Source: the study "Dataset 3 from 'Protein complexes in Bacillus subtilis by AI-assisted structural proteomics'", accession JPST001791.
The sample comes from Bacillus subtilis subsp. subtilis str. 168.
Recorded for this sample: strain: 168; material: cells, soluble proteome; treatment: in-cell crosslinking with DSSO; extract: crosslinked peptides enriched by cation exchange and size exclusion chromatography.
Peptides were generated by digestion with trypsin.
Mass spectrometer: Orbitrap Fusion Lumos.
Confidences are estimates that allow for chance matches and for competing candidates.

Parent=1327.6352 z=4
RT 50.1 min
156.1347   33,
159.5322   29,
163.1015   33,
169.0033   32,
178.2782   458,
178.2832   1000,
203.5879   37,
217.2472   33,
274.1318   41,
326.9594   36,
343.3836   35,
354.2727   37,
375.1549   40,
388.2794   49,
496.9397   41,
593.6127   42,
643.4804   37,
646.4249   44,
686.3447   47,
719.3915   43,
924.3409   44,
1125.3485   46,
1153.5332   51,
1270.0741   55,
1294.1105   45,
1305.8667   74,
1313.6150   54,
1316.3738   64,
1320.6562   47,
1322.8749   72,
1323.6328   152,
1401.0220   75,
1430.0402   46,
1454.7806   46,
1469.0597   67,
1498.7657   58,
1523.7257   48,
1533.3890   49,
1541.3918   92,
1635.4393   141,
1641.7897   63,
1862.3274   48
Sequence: unknown